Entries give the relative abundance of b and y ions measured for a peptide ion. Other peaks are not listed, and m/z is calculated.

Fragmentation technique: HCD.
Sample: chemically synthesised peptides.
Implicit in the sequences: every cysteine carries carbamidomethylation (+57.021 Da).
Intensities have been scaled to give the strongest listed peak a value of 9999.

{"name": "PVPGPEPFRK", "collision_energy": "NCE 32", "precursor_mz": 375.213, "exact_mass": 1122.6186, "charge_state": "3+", "MZ": [147.113, 197.128, 274.171, 294.181, 303.214, 338.692, 351.203, 387.219, 415.730, 448.255, 450.282, 464.256, 547.335, 577.298, 676.378, 773.430, 830.452, 927.505], "h": [431, 3252, 1482, 226, 373, 41, 4538, 1636, 1588, 281, 1227, 1783, 9999, 29, 1136, 1614, 3886, 35], "ann": ["y1", "b2", "y4 2+", "b3", "y2", "y5 2+", "b4", "y6 2+", "y7 2+", "b5", "y3", "y8 2+", "y4", "b6", "y5", "y6", "y7", "y8"]}

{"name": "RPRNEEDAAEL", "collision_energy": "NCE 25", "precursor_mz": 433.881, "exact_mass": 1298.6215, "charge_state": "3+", "MZ": [132.102, 254.161, 261.145, 327.178, 391.699, 449.212, 484.731, 520.249, 584.771, 653.348, 1039.492], "h": [1863, 29, 84, 45, 63, 1383, 2003, 5346, 9999, 12, 18], "ann": ["y1", "b2", "y2", "b5 2+", "b6 2+", "b7 2+", "b8 2+", "b9 2+", "b10 2+", "b5", "b9"]}

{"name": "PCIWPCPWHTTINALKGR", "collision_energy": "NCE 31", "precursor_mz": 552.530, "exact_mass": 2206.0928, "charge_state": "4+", "MZ": [175.119, 232.140, 237.163, 258.091, 272.682, 329.703, 360.235, 370.884, 371.175, 465.261, 473.319, 487.293, 518.605, 550.956, 555.823, 557.254, 612.982, 648.862, 654.307, 658.399, 697.389, 777.404, 814.337, 825.930, 832.379, 872.531, 918.970, 973.579, 1110.638, 1393.770], "h": [2658, 1384, 190, 9496, 217, 428, 3484, 769, 3466, 1218, 1719, 1302, 413, 8510, 4299, 3381, 1742, 397, 903, 2364, 7421, 2024, 957, 9999, 337, 1478, 1389, 1958, 788, 271], "ann": ["y1", "y2", "y4 2+", "b2", "y5 2+", "y6 2+", "y3", "y10 3+", "b3", "y12 3+", "y4", "y9 2+", "y13 3+", "y14 3+", "y10 2+", "b4", "y15 3+", "y11 2+", "b5", "y6", "y12 2+", "y13 2+", "b6", "y14 2+", "b13 2+", "y8", "y15 2+", "y9", "y10", "y12"]}

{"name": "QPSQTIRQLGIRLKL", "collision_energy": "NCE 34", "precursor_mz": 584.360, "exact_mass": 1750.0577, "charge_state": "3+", "MZ": [132.102, 226.119, 260.197, 313.151, 406.225, 548.869, 605.411, 655.935, 699.488, 719.964, 746.441, 763.480, 812.007, 939.501], "h": [9999, 1994, 657, 1352, 829, 3132, 3147, 7275, 4160, 1260, 2502, 9877, 1604, 1488], "ann": ["y1", "b2", "y2", "b3", "b7 2+", "y9 2+", "y10 2+", "y11 2+", "y6", "y12 2+", "b13 2+", "y13 2+", "y14 2+", "b8"]}

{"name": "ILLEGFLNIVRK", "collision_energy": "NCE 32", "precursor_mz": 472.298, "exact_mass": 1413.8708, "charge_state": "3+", "MZ": [147.113, 227.175, 303.214, 315.208, 371.750, 402.282, 473.795, 515.366, 538.317, 594.859, 629.409, 651.401, 673.392, 742.493, 889.562, 946.583, 1075.626], "h": [1147, 5917, 1361, 325, 784, 1438, 4523, 1097, 4897, 9999, 4387, 4011, 330, 3376, 749, 5004, 2407], "ann": ["y1", "b2", "y2", "y5 2+", "y6 2+", "y3", "y8 2+", "y4", "y9 2+", "y10 2+", "y5", "y11 2+", "b6", "y6", "y7", "y8", "y9"]}

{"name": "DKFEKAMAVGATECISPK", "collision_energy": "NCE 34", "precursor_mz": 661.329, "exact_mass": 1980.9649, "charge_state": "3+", "MZ": [147.113, 244.129, 244.166, 331.198, 391.198, 417.705, 444.282, 461.229, 520.240, 604.312, 648.335, 719.372, 733.355, 834.403, 850.413, 905.440, 921.450, 962.461, 1020.518, 1061.530, 1132.567], "h": [5078, 2152, 6450, 6401, 1545, 604, 986, 478, 1855, 4572, 890, 657, 3979, 5087, 787, 2358, 1968, 9999, 715, 1741, 949], "ann": ["y1", "b2", "y2", "y3", "b3", "y7 2+", "y4", "b8 2+", "b4", "y5", "b5", "b6", "y6", "y7", "b7", "y8", "b8", "y9", "b9", "y10", "y11"]}

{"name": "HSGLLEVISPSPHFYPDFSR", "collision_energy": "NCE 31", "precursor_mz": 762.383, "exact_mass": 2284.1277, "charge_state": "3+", "MZ": [175.119, 225.098, 319.169, 395.204, 409.219, 508.288, 534.749, 583.275, 609.330, 621.299, 626.791, 637.330, 675.317, 677.859, 718.833, 736.399, 751.394, 775.375, 784.362, 824.910, 889.431, 931.431, 1031.026, 1074.542, 1120.600, 1165.542, 1349.627, 1436.659], "h": [8027, 9999, 1234, 2610, 5380, 3318, 3169, 9130, 1515, 7646, 960, 6196, 5209, 4721, 5317, 6415, 1836, 3530, 6874, 2705, 2754, 6176, 3569, 3115, 2352, 2472, 5200, 2951], "ann": ["y1", "b2", "b6 2+", "b4", "y3", "b5", "y8 2+", "y9 2+", "b12 2+", "y5", "y10 2+", "b6", "y11 2+", "b13 2+", "y12 2+", "b7", "b14 2+", "y13 2+", "y6", "y14 2+", "y15 2+", "y7", "y18 2+", "y19 2+", "b11", "y9", "y11", "y12"]}